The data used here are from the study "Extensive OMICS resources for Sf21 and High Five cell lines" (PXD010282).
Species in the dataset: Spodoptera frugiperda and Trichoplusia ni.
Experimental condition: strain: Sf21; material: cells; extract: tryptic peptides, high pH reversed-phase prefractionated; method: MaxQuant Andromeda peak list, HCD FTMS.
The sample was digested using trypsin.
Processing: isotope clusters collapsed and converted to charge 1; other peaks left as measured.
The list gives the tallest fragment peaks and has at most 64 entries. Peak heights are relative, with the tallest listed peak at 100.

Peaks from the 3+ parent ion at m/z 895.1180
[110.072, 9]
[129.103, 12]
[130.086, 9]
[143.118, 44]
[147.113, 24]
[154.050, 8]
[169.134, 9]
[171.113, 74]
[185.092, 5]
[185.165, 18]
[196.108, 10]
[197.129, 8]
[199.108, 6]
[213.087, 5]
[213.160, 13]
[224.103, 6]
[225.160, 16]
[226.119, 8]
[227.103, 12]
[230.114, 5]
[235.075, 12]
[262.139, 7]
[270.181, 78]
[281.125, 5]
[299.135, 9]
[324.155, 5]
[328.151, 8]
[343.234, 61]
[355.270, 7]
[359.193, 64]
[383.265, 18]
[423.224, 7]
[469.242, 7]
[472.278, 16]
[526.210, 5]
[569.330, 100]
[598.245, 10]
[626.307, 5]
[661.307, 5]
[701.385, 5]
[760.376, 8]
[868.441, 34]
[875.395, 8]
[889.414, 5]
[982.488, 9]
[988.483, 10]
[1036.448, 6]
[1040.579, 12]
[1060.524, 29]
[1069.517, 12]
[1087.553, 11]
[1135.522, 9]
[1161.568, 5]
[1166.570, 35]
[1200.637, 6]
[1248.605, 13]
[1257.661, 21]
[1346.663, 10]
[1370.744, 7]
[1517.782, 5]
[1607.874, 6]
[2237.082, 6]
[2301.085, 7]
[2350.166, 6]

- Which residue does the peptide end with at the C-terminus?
  Lysine, K.

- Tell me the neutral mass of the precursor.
  (m/z − 1.00728) × 3 = 2682.332 Da.

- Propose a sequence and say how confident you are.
  AVVIVDSAHHLDLM[Oxidation]PSNPSDPEPVK, probability 99%

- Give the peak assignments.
  Imm-H: 110.07
y1-H2O: 129.10
y1-NH3: 130.09
a2: 143.12
y1: 147.11
int PV-CO: 169.13
b2: 171.11
int PS: 185.09
int VI-CO: 185.17
int PV: 197.13
int PE-CO: 199.11
int DP: 213.09
int VI: 213.16
int PE: 227.10
b3: 270.18
int PSN-H2O: 281.13
int PSN: 299.14
int PEP: 324.16
y3: 343.23
a4: 355.27
b4: 383.27
int PEPV: 423.22
y4: 472.28
y5: 569.33
int PSNPSD: 598.25
y8: 868.44
y9: 982.49
y10: 1069.52
y11: 1166.57
y23-NH3(2+): 1248.61
b12: 1257.66
b13: 1370.74
b14: 1517.78
y21-CH4SO: 2237.08
y21: 2301.09
y22-CH4SO: 2350.17

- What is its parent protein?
  Lysosomal Pro-X carboxypeptidase (SFRICE_005708, A0A2H1VYC1, Spodoptera frugiperda), residues 419 to 443 (other genes whose proteins hold it: 1).